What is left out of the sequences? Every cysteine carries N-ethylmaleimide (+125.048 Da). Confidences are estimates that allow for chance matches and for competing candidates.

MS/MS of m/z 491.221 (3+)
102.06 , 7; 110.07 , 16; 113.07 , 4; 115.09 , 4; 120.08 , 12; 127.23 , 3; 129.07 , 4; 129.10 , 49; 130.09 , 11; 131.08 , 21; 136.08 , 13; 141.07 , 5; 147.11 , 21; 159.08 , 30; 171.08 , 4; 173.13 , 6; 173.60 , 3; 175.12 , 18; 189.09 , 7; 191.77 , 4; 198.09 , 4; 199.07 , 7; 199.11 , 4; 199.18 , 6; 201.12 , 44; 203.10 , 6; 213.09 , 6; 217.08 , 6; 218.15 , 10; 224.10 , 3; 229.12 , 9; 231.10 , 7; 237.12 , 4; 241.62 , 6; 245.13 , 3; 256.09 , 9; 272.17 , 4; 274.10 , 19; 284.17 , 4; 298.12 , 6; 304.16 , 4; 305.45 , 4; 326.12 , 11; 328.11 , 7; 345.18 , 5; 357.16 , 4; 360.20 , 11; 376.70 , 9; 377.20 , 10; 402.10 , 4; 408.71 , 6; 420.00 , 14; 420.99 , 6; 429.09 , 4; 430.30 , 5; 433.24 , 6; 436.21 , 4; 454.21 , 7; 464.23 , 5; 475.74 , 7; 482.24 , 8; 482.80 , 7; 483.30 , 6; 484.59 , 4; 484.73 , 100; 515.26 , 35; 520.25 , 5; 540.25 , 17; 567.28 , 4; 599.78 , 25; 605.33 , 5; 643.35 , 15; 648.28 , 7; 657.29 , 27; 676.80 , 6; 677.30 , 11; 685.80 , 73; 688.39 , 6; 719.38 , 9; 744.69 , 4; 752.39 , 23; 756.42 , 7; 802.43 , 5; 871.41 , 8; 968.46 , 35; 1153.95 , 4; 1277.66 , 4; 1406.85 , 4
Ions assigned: 175.12 -> y1 +R, 304.16 -> y2 +E, 515.26 -> y4 +PN, 643.35 -> y5 +K, 871.41 -> y6 +C, 436.21 -> y6++, 968.46 -> y7 +P, 484.73 -> y7++, 599.78 -> y9++ +TE, 657.29 -> y10++ +D, 685.80 -> y11++ +G, 159.08 -> b2 +TG, 274.10 -> b3 +D, 540.25 -> y8-H2O++, 648.28 -> y10-H2O++, 676.80 -> y11-H2O++, 141.07 -> b2-H2O, 256.09 -> b3-H2O, 131.08 -> a2, 189.09 -> internal-DT-CO, 199.07 -> internal-DT-H2O, 203.10 -> internal-TE-CO, 213.09 -> internal-TE-H2O, 217.08 -> internal-DT, 231.10 -> internal-TE, 298.12 -> internal-PC-CO, 326.12 -> internal-PC, 357.16 -> internal-CK, 454.21 -> internal-PCK, 102.06 -> E immonium
Putative peptide: TGDTEPCKPNER - 0.99
PTMs: only the fixed ones
Molecular formula: C59H94N18O24S
Calculated monoisotopic mass: 1470.6409 Da
Intensity explained: 53%
Protein match: RNA helicase (Mtr4, Q9Y134)
Location: 725-736
Organism: Drosophila melanogaster
Neutral mass: 1470.641 Da

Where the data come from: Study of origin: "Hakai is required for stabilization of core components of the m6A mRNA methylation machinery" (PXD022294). Species: Drosophila melanogaster. Sample details: strain: S2R+; material: cells; genotype: control knockdown (lacZ dsRNA). Digestion enzyme: trypsin. MS instrument: Q Exactive Plus | fragmentation: HCD.